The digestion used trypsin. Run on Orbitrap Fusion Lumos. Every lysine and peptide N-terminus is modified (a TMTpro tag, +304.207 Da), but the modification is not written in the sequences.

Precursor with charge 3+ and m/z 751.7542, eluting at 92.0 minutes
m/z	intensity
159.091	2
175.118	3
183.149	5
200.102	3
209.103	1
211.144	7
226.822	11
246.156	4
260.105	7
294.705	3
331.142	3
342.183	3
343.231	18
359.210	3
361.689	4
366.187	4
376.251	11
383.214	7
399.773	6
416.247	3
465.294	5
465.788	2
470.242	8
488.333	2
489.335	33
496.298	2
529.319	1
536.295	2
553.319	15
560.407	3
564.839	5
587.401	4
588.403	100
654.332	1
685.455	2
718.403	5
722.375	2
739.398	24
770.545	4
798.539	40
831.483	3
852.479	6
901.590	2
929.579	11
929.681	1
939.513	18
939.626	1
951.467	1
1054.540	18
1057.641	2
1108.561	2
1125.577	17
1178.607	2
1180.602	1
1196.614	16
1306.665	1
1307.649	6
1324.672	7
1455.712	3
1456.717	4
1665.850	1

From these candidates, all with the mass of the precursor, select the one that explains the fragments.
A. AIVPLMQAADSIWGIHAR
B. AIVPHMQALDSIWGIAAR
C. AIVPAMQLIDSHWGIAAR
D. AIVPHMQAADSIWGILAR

Answer: A (AIVPLMQAADSIWGIHAR).

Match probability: 99%
Interpreted peaks: 159.091 [immonium W] | 175.118 [y1] | 183.149 [internal PL-CO] | 200.102 [internal QA] | 209.103 [internal HA] | 211.144 [internal PL] | 246.156 [y2] | 260.105 [internal MQ] | 331.142 [internal MQA] | 342.183 [internal PLM] | 361.689 [y6-NH3++] | 366.187 [y3-NH3] | 376.251 [b1] | 383.214 [y3] | 470.242 [internal PLMQ] | 489.335 [b2] | 496.298 [y4] | 536.295 [y5-NH3] | 553.319 [y5] | 560.407 [a3] | 588.403 [b3] | 654.332 [y12-NH3++] | 685.455 [b4] | 722.375 [y6-NH3] | 739.398 [y6] | 770.545 [a5] | 798.539 [b5] | 852.479 [y7] | 901.590 [a6] | 929.579 [b6] | 939.513 [y8] | 1054.540 [y9] | 1057.641 [b7] | 1125.577 [y10] | 1178.607 [y11-H2O] | 1196.614 [y11] | 1306.665 [y12-H2O] | 1307.649 [y12-NH3] | 1324.672 [y12] | 1455.712 [y13] | 1456.717 [y13 13C] | 1665.850 [y15]